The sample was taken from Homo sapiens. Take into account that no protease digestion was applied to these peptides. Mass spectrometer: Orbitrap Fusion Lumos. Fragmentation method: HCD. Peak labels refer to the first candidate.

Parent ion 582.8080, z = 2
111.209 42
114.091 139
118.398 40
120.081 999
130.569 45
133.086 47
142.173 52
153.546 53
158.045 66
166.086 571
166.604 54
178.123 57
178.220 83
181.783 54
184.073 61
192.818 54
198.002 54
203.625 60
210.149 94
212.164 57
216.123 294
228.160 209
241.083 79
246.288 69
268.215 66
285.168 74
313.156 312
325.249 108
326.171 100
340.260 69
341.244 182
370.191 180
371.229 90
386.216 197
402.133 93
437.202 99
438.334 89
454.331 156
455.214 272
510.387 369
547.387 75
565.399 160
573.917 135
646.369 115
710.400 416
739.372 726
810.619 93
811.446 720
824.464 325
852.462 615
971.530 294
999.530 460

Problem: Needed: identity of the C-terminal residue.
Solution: The residue is phenylalanine (F).

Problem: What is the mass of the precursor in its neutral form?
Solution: Computed: 1163.601 Da. Method: (m/z − 1.00728) × 2.

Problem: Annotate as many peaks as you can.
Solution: [(166.086, "y1+"), (313.156, "y2+"), (710.400, "y5+"), (811.446, "y6+"), (241.083, "b2+"), (455.214, "b4+"), (739.372, "b6+"), (370.191, "b6++"), (852.462, "b7+"), (999.530, "b8+"), (437.202, "b4-H2O+"), (326.171, "a3+"), (824.464, "a7+"), (971.530, "a8+"), (285.168, "int QR"), (386.216, "int TQR"), (120.081, "immonium F")]

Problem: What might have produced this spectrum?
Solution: [-17.0265]-QEITQRLFF
Reliability: 99%

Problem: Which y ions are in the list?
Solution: y1, y2, y5 and y6.